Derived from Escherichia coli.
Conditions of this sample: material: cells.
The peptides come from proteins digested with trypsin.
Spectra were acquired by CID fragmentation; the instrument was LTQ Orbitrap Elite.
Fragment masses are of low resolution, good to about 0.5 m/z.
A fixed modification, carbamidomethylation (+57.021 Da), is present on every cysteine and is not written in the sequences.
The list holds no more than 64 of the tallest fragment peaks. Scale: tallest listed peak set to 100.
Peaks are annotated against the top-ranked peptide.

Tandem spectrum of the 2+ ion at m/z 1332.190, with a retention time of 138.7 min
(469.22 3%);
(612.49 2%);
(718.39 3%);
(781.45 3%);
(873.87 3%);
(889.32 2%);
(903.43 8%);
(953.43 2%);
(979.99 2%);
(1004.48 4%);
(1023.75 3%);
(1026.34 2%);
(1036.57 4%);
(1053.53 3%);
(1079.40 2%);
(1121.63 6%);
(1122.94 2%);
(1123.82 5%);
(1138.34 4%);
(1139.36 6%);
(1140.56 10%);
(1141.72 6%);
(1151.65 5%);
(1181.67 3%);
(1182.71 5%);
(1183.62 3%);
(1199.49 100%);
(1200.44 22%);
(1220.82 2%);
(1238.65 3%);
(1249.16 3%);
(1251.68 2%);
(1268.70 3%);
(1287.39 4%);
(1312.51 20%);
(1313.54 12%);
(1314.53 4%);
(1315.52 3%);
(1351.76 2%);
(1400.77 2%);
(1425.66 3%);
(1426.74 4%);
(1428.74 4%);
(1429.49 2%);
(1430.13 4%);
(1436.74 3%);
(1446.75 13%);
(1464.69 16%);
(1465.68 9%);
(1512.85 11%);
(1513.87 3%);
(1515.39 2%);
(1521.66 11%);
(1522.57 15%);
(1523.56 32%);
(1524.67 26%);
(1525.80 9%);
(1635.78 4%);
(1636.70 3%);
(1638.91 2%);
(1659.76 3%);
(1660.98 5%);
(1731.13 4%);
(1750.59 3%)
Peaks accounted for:
718.39  y6
903.43  y8 +NA
1199.49  y11 +PAQ
1312.51  y12 +L
1425.66  y13 +L
1512.85  y14 +S
1659.76  y15 +F
1004.48  b11
1151.65  b12 +F
1238.65  b13 +S
1351.76  b14 +L
1464.69  b15 +L
1181.67  y11-H2O
1446.75  b15-H2O
1436.74  a15
1200.44  y11 isotope
1313.54  y12 isotope
1465.68  b15 isotope
1513.87  y14 isotope
Peptide call: VVGLDM(+15.99)GTGSAFSLLPAQNATGNWIK
Confidence in the match: good, 90%
Mods: oxidation on M6; Calculated monoisotopic mass: 2662.3425 Da; From protein: Multidrug export protein EmrA (emrA, P27303); Protein positions: 289-314; Precursor neutral mass: 2662.365 Da; Order not shown by the fragments: V1-A11, P16-Q18, N19-A20, T21-K26